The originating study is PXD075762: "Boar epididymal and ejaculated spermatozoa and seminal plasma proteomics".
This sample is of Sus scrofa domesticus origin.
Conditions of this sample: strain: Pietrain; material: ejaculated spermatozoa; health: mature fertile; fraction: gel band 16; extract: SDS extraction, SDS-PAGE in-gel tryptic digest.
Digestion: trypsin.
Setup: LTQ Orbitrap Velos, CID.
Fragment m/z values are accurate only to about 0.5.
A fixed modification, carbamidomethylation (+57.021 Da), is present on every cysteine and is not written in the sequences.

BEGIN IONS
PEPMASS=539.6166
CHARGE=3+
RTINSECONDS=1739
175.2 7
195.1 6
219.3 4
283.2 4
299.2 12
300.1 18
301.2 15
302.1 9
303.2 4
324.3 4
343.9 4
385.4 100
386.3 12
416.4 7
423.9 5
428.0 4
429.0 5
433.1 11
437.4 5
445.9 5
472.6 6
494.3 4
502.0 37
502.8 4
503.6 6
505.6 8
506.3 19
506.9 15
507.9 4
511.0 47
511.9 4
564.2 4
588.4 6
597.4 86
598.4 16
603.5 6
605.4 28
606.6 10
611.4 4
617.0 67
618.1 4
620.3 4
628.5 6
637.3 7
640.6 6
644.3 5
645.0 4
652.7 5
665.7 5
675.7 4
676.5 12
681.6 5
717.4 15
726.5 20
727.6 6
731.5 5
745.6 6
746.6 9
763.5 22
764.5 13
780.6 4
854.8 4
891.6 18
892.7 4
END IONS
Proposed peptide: RYLGDASKEPDPLR
Probability: 0.99
Modified residues: none; Elemental formula: C70H113N21O23; Precursor error: -2.4 ppm; Bonds covered: 7 of 13; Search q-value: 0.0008; Protein: NADH dehydrogenase [ubiquinone] 1 beta subcomplex subunit 7 (NDUFB7, F1SCH1); Location: 8-21; Protein's organism: Sus scrofa; Observed mass: 1615.828 Da; Residues the ladder does not order: R1-D5, P10-D11, P12-L13
Annotated peaks: 175.2 is y1, 299.2 is y5++, 385.4 is y3, 386.3 is y3 iso1, 502.0 is b9-H2O++, 506.9 is y9++, 511.0 is b9++, 597.4 is y5, 598.4 is y5 iso1, 605.4 is b5, 606.6 is b5 iso1, 617.0 is b11++, 676.5 is b6, 726.5 is y6, 727.6 is y6 iso1, 763.5 is b7, 764.5 is b7 iso1, 891.6 is b8, 892.7 is b8 iso1